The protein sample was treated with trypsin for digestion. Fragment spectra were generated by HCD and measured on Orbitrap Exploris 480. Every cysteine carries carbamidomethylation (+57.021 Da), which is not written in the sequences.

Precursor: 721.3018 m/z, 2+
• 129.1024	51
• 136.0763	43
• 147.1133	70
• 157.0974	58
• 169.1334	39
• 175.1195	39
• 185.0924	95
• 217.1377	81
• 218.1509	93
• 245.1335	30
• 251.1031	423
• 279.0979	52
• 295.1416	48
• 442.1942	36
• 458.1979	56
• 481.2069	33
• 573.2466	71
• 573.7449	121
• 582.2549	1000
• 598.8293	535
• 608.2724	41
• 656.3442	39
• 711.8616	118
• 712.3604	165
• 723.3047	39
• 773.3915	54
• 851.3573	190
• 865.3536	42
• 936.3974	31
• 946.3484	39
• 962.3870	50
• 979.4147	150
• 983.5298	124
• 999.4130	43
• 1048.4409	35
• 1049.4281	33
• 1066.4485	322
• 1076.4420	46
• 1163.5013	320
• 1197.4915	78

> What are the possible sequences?
DYPSQENCTEAK [very high, 99%]

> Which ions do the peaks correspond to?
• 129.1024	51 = y1-H2O
• 136.0763	43 = Y immonium
• 147.1133	70 = y1
• 157.0974	58 = internal-PS-CO
• 169.1334	39 = unknown
• 175.1195	39 = unknown
• 185.0924	95 = internal-PS
• 217.1377	81 = unknown
• 218.1509	93 = y2
• 245.1335	30 = unknown
• 251.1031	423 = a2
• 279.0979	52 = b2
• 295.1416	48 = unknown
• 442.1942	36 = internal-PSQE
• 458.1979	56 = unknown
• 481.2069	33 = y8-H2O²⁺
• 573.2466	71 = y10-H2O²⁺
• 573.7449	121 = y10-NH3²⁺
• 582.2549	1000 = y10²⁺
• 598.8293	535 = unknown
• 608.2724	41 = y5
• 656.3442	39 = unknown
• 711.8616	118 = unknown
• 712.3604	165 = unknown
• 723.3047	39 = unknown
• 773.3915	54 = unknown
• 851.3573	190 = y7
• 865.3536	42 = unknown
• 936.3974	31 = unknown
• 946.3484	39 = unknown
• 962.3870	50 = y8-NH3
• 979.4147	150 = y8
• 983.5298	124 = unknown
• 999.4130	43 = unknown
• 1048.4409	35 = y9-H2O
• 1049.4281	33 = y9-NH3
• 1066.4485	322 = y9
• 1076.4420	46 = unknown
• 1163.5013	320 = y10
• 1197.4915	78 = unknown

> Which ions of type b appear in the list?
b2.